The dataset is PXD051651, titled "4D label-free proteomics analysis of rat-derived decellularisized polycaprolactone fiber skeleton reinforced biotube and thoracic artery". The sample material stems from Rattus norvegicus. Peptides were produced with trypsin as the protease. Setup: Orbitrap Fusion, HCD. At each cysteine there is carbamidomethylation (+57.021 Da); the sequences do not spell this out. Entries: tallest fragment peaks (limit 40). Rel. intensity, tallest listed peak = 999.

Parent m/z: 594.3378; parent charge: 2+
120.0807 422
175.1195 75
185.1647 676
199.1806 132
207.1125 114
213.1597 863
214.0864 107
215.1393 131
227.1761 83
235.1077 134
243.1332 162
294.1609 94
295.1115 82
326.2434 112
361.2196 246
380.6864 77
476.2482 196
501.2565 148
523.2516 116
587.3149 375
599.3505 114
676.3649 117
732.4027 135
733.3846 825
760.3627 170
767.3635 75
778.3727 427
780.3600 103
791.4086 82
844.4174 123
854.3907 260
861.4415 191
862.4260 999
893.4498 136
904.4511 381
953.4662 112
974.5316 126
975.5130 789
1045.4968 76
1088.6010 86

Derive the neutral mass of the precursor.
First m/z − 1.00728, then × 2: 1186.661 Da.

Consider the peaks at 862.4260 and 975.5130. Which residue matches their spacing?
Taking the difference yields 113.0870, in agreement with leucine or isoleucine (L/I), residue mass 113.0841.

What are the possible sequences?
VLIEGSIN(deam)SVR
ID confidence: high

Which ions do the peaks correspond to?
* 175.12 = y1
* 185.16 = a2
* 199.18 = internal-LI-CO
* 213.16 = b2
* 215.14 = internal-IE-CO
* 227.18 = internal-LI
* 243.13 = internal-IE
* 326.24 = b3
* 361.22 = y3
* 476.25 = y4
* 676.36 = y6
* 733.38 = y7
* 844.42 = y8-H2O
* 862.43 = y8
* 975.51 = y9
* 1088.60 = y10

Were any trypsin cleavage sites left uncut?
Zero missed sites.

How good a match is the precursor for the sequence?
Theoretical m/z 594.3352; mass error +4.5 ppm.

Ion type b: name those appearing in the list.
b2 and b3.